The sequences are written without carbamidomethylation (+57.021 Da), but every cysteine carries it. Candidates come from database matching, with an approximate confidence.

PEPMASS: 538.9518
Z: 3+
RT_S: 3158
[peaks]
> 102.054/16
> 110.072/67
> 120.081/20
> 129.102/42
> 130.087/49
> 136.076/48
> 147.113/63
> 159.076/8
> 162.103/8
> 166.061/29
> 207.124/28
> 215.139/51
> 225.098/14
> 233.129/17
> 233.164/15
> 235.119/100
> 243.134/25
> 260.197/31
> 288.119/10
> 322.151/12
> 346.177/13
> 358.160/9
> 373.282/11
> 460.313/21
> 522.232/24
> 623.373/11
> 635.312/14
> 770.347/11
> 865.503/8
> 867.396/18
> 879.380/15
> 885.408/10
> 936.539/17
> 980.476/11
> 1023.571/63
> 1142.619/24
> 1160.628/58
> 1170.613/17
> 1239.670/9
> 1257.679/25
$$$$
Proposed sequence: IEDPHSAELYSLIK, high
PTMs: none
Error: +2.2 ppm
Backbone bonds with an ion: 12 of 13
Peak identities: 147.113 -> y1 +K; 260.197 -> y2 +I; 373.282 -> y3 +L; 460.313 -> y4 +S; 623.373 -> y5 +Y; 865.503 -> y7 +EL; 936.539 -> y8 +A; 1023.571 -> y9 +S; 1160.628 -> y10 +H; 1257.679 -> y11 +P; 243.134 -> b2 +IE; 358.160 -> b3 +D; 879.380 -> b8; 129.102 -> y1-H2O; 130.087 -> y1-NH3; 1142.619 -> y10-H2O; 1239.670 -> y11-H2O; 215.139 -> a2; 159.076 -> internal SA; 207.124 -> internal PH-CO; 225.098 -> internal HS; 235.119 -> internal PH; 288.119 -> internal SAE; 322.151 -> internal PHS; 522.232 -> internal PHSAE; 635.312 -> internal PHSAEL; 102.054 -> E immonium; 110.072 -> H immonium; 136.076 -> Y immonium

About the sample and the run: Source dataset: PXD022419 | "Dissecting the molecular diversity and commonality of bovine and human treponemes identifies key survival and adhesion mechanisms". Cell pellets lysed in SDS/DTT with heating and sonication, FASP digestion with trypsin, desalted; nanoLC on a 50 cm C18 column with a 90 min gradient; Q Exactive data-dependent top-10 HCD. The sample: material: cell pellet. Protein cleavage by trypsin. For these measurements the instrument was Q Exactive.